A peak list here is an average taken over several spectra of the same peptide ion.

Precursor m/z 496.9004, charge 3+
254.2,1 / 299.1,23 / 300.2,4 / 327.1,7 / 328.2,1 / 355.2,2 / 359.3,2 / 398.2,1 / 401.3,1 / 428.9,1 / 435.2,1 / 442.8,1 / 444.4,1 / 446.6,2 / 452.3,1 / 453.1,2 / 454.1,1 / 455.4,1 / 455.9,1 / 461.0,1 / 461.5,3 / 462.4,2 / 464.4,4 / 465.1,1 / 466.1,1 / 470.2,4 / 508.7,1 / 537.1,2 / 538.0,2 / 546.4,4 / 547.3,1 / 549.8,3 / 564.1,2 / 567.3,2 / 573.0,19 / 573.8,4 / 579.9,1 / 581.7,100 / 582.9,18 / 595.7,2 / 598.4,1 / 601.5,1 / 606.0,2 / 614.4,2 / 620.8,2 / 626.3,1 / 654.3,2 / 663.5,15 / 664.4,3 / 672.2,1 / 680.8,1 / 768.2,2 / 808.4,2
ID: YYAEGHGLQDAHK (prob. 99%)
PTMs: none
Matched intensity: 66%
Bond coverage: 5 of 12
Protein: Ubiquitin carboxyl-terminal hydrolase 15 (ubp15, Q9UTT1)
Position in protein: 395-407
Organism: Schizosaccharomyces pombe
Order not fixed by the main ion series: E4-Q9, A11-K13
Annotated peaks:
581.7  y11^2+
299.1  a2
573.0  y11-H2O^2+
663.5  y12^2+
327.1  b2
470.2  y4
546.4  y10^2+
654.3  y12-H2O^2+
355.2  y3

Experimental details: The sample analysed here came from Schizosaccharomyces pombe. Fragmentation mode: CID. MS2 resolution: low (0.5 m/z tolerance).